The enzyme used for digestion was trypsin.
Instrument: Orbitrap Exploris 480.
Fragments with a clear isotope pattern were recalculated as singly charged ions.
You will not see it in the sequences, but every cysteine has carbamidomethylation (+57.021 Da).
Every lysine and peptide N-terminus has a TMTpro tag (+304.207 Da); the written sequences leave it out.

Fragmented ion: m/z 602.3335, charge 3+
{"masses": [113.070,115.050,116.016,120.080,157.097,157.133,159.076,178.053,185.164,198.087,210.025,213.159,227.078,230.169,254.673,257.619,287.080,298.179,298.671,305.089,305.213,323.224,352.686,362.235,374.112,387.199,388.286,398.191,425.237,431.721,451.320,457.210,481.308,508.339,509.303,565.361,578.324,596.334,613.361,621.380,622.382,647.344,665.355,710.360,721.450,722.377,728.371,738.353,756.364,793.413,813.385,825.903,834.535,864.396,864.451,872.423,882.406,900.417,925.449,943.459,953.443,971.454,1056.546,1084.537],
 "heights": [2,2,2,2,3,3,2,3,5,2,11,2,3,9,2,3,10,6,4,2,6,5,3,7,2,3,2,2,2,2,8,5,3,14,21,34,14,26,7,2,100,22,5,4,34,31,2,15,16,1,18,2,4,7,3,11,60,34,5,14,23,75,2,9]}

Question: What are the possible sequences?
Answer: GFSCGSAIVGGGK [99%]

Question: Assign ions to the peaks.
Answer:
* 115.05 = internal-GG
* 120.08 = imm(F)
* 157.10 = internal-VG
* 159.08 = internal-SA
* 185.16 = internal-IV-CO
* 213.16 = internal-IV
* 254.67 = y2++
* 287.08 = internal-SCG-H2O
* 305.09 = internal-SCG
* 305.21 = tag ion
* 362.24 = b1
* 451.32 = y1
* 481.31 = a2
* 508.34 = y2
* 509.30 = b2
* 565.36 = y3
* 578.32 = b3-H2O
* 596.33 = b3
* 622.38 = y4
* 721.45 = y5
* 722.38 = y12++
* 728.37 = a4
* 738.35 = b4-H2O
* 756.36 = b4
* 813.39 = b5
* 834.54 = y6
* 872.42 = a6
* 882.41 = b6-H2O
* 900.42 = b6
* 943.46 = a7
* 953.44 = b7-H2O
* 971.45 = b7
* 1056.55 = a8
* 1084.54 = b8

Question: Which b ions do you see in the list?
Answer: b1, b2, b3, b4, b5, b6, b7 and b8.

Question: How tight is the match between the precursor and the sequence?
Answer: Computed m/z 602.3339, giving -0.7 ppm error.

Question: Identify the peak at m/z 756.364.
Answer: At m/z 756.364: b4, corresponding to the first 4 residues (GFSC), charge 1+.

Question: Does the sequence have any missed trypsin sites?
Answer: No site was missed.